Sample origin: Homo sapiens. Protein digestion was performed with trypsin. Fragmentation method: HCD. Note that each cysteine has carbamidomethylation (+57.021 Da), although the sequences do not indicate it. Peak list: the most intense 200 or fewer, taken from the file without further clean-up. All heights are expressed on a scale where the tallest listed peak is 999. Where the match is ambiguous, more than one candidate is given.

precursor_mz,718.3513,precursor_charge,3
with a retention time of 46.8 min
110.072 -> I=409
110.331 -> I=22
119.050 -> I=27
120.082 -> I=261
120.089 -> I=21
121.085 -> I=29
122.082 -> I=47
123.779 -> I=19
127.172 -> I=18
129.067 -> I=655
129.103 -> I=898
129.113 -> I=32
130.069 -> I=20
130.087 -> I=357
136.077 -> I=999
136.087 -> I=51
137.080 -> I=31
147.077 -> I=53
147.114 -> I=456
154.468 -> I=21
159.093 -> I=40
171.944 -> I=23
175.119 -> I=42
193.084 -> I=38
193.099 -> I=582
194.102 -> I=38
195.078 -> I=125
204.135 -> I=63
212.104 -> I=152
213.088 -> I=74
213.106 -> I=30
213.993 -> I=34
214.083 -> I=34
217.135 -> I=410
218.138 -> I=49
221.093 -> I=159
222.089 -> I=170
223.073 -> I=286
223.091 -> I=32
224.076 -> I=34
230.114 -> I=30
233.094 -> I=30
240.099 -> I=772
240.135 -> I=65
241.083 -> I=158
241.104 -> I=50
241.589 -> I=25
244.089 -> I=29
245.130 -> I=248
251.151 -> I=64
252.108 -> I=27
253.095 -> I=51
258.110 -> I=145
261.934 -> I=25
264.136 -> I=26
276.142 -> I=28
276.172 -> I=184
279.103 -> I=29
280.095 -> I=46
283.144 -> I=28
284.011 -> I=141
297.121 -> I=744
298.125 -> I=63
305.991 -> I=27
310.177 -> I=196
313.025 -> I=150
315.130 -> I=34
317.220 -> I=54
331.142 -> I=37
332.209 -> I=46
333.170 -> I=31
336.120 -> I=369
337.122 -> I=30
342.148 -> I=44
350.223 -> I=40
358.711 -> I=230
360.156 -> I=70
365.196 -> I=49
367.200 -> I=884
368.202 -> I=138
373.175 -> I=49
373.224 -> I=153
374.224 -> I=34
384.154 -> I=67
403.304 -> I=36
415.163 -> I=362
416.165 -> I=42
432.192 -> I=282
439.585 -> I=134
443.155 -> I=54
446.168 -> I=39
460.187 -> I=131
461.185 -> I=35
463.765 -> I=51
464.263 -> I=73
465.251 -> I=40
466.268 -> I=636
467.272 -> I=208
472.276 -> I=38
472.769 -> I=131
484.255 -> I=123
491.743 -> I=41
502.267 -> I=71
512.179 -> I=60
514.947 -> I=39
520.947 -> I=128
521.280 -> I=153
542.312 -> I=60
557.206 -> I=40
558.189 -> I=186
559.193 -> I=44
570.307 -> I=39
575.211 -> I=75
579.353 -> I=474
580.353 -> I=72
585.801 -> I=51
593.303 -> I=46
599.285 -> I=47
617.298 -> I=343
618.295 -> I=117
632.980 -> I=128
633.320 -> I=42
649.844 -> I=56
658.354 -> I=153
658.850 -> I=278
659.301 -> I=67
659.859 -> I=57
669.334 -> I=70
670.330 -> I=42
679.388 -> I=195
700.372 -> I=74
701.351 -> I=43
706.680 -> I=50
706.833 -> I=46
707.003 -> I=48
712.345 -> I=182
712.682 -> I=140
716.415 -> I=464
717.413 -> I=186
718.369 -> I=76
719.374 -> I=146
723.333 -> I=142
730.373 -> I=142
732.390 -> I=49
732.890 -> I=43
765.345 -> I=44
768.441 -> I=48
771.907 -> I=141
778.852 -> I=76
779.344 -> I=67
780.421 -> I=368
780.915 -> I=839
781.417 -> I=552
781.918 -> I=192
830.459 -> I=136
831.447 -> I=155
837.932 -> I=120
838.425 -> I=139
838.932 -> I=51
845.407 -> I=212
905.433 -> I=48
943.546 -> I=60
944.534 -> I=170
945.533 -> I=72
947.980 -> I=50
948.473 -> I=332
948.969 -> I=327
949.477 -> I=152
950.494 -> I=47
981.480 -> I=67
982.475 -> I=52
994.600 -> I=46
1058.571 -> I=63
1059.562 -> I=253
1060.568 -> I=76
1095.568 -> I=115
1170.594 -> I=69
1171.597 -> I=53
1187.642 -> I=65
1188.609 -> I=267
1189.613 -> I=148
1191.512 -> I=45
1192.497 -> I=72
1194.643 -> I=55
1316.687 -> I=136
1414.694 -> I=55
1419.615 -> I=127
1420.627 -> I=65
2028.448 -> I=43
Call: EQGYDPFKEDLN[Deamidated]HLVGYK
Reliability: 0.99
Mods: deamidation on N12
Chemical formula: C98H141N23O32
Calculated monoisotopic mass: 2152.0113 Da
Precursor mass error: +9.6 ppm
Explained intensity: 69%
Taxon: Homo sapiens
Observed mass: 2152.032 Da
Residues the ladder does not order: E1-Q2
Fragment matches: 110.072: imm. H; 120.082: imm. F; 121.085: imm. F iso1; 129.103: y1-H2O+; 130.087: y1-NH3+; 136.077: imm. Y; 137.080: imm. Y iso1; 147.077: y2-NH3++; 147.114: y1+; 193.099: internal GY-CO; 194.102: internal GY-CO iso1; 213.088: internal DP; 217.135: internal PF-CO; 218.138: internal PF-CO iso1; 221.093: internal GY; 230.114: a2+; 240.099: b2-H2O+; 241.083: b2-NH3+; 241.104: b2-H2O+ iso1; 245.130: internal PF; 251.151: internal HL; 253.095: internal N[Deamidated]H; 258.110: b2+; 276.172: internal FK; 297.121: b3-H2O+; 298.125: b3-H2O+ iso1; 310.177: y2+; 315.130: b3+; 336.120: internal GYD; 337.122: internal GYD iso1; 350.223: internal HLV; 358.711: y6++; 360.156: internal DPF; 367.200: y3+; 368.202: y3+ iso1; 373.175: internal KED; 373.224: internal PFK; 374.224: internal PFK iso1; 460.187: b4-H2O+; 464.263: y8-NH3++; 465.251: internal N[Deamidated]HLV; 466.268: y4+; 467.272: y4+ iso1; 472.769: y8++; 502.267: internal PFKE; 521.280: y9-H2O++; 575.211: b5-H2O+; 579.353: y5+; 580.353: y5+ iso1; 585.801: y10-H2O++; 617.298: internal PFKED; 618.295: internal PFKED iso1; 649.844: y11-H2O++; 658.850: y11++; 712.345: prec-H2O+++; 712.682: prec-H2O+++ iso1; 716.415: y6+; 717.413: y6+ iso1; 732.390: y12++; 732.890: y12++ iso1; 771.907: y13-H2O++; 778.852: b13-H2O++; 779.344: b13-NH3++; 780.915: y13++; 781.417: y13++ iso1; 781.918: y13++ iso2; 831.447: y7+; 838.425: y14++; 838.932: y14++ iso1; 944.534: y8+; 945.533: y8+ iso1; 948.473: y16++; 948.969: y16++ iso1; 949.477: y16++ iso2; 1059.562: y9+; 1060.568: y9+ iso1; 1170.594: y10-H2O+; 1171.597: y10-H2O+ iso1; 1188.609: y10+; 1189.613: y10+ iso1; 1191.512: b10-H2O+; 1192.497: b10-NH3+; 1316.687: y11+; 1419.615: b12-H2O+; 1420.627: b12-H2O+ iso1